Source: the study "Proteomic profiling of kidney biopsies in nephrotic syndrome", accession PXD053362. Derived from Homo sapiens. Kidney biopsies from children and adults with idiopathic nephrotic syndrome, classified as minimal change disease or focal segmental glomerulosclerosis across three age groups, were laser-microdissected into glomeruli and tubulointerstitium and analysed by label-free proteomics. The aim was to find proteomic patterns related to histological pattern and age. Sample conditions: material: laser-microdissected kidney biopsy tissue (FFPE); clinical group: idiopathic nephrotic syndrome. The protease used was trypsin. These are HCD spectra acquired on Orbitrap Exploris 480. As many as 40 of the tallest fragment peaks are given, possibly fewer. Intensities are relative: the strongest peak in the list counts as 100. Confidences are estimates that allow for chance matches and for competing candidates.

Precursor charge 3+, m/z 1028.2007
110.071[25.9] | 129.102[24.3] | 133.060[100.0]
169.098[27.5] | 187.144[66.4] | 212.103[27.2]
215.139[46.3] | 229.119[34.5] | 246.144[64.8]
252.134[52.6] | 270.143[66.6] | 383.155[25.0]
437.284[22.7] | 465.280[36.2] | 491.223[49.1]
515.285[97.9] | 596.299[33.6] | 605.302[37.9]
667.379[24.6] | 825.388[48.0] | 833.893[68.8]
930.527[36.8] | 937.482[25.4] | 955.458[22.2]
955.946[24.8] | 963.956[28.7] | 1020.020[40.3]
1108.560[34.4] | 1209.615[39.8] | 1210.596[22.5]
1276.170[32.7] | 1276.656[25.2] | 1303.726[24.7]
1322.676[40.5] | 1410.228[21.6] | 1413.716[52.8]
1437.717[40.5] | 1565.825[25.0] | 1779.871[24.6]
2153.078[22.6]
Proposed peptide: IITHPNFNGNTLDNDIM(+15.99)LIKLSSPATLN
Conf.: fairly confident, 90%
Modifications: oxidation on M17 | Calculated monoisotopic mass: 3081.5805 Da | Explained intensity: 80% | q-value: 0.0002 | Protein: Trypsin (P00761) | Species: Sus scrofa | Precursor neutral mass: 3081.580 Da | Peptide ends: one end was not made by the enzyme | Residues the ladder does not order: I1-H4, P5-N8, G9-N10, N14-D15, K20-S23, P24-T26
Explained peaks:
- y1, 133.060
- y2, 246.144
- y5, 515.285
- y9, 930.527
- y12, 1303.726
- b4, 465.280
- b8, 937.482
- b10, 1108.560
- b11, 1209.615
- b11++, 605.302
- b12, 1322.676
- b13, 1437.717
- b15++, 833.893
- b16, 1779.871
- b17++, 963.956
- b19, 2153.078
- y2-NH3, 229.119
- b11-H2O++, 596.299
- b15-NH3++, 825.388
- b17-NH3++, 955.458
- b23-NH3++, 1276.170
- b26-H2O++, 1410.228
- a4, 437.284
- int(PA), 169.098
- int(IT-CO), 187.144
- int(PN), 212.103
- int(IT), 215.139
- int(PAT-H2O), 252.134
- int(PAT), 270.143
- Imm-H, 110.071